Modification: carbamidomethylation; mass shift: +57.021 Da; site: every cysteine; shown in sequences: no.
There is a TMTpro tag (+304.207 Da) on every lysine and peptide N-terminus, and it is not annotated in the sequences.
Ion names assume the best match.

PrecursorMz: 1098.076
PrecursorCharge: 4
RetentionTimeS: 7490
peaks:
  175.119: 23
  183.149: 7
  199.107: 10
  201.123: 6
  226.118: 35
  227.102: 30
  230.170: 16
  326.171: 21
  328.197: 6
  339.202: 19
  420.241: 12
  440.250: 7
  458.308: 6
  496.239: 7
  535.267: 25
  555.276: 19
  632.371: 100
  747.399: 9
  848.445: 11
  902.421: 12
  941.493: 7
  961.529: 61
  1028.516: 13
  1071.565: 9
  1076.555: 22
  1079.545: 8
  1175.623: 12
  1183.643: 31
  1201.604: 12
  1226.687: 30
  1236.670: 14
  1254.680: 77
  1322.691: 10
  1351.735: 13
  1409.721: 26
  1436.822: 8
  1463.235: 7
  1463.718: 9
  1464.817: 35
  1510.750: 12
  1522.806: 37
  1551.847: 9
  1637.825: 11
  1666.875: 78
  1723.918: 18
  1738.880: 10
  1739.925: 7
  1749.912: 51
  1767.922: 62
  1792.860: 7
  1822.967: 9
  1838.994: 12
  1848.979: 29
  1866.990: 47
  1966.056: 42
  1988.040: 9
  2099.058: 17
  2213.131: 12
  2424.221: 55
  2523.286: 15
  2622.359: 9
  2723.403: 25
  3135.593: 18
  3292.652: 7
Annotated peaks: 175.119 (y1), 458.308 (y4), 632.371 (y6), 747.399 (y7), 848.445 (y8), 961.529 (y9), 1076.555 (y10), 1175.623 (y11), 1322.691 (y12), 1409.721 (y13), 1522.806 (y14), 1637.825 (y15), 1738.880 (y16), 2424.221 (y22), 2523.286 (y23), 2622.359 (y24), 2723.403 (y25), 1463.235 (y27++), 3135.593 (y29), 420.241 (b1), 535.267 (b2), 1183.643 (b5), 1254.680 (b6), 1351.735 (b7), 1464.817 (b8), 1551.847 (b9), 1666.875 (b10), 1767.922 (b11), 1866.990 (b12), 1966.056 (b13), 328.197 (y3-NH3), 1236.670 (b6-H2O), 1749.912 (b11-H2O), 1848.979 (b12-H2O), 1226.687 (a6), 1436.822 (a8), 1739.925 (a11), 1838.994 (a12), 201.123 (IS internal), 226.118 (PQ internal), 339.202 (PQL internal), 440.250 (PQLT internal), 555.276 (PQLTD internal)
Assignment: DDKESAPISDTVVPEVPQLTDLSFVDITDSSIGLR with a sodium ion in place of a proton (+21.982 Da) (unlocalised), good, 90%
Taxon: Mus musculus
Neutral mass: 4388.275 Da

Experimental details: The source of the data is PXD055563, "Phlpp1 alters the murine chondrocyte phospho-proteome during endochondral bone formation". In terms of species, the sample is from Mus musculus. The sample: material: chondrocytes; extract: total protein (unenriched); fraction: 10. Digestion: trypsin. Instrument for these spectra: Orbitrap Fusion Lumos.